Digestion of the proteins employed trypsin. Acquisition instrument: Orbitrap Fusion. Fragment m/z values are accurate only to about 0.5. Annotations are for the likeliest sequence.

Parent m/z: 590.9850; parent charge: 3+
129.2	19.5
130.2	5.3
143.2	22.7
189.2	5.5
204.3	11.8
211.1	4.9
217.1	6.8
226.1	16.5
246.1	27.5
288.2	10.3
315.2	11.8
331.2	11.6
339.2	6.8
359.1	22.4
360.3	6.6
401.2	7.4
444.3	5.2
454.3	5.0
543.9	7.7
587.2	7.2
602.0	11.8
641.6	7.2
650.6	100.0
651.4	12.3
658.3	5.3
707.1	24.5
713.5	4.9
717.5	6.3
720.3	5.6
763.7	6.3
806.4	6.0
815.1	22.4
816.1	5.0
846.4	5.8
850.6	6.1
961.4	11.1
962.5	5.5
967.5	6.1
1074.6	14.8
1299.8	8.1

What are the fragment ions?
y2 +GK = 204.3; y6 = 717.5; y7 +E = 846.4; y8 +D = 961.4; y9 +L = 1074.6; y10 2+ +K = 602.0; y11 +P = 1299.8; y11 2+ = 650.6; y12 2+ +L = 707.1; y13 2+ +L = 763.7; y14 2+ +C = 815.1; y14 3+ = 543.9; y15 2+ +A = 850.6; b2 +AA = 143.2; b3 +C = 246.1; b13 2+ = 720.3; y1-H2O = 129.2; y3-H2O = 315.2; y11-H2O 2+ = 641.6; a4 = 331.2; a5 = 444.3; b4 or y9 3+ = 359.1; y8 13C = 962.5

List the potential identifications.
  AACLLPKLDELRDEGK | 0.99

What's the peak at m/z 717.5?
The peak at m/z 717.5 is y6: the last 6 residues (LRDEGK), charge 1+.

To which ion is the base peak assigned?
The signal at m/z 650.6 is annotated y11 2+: the last 11 residues (PKLDELRDEGK), charge 2+.

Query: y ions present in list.
y2, y6, y7, y8, y9, y10, y11, y12, y13, y14 and y15.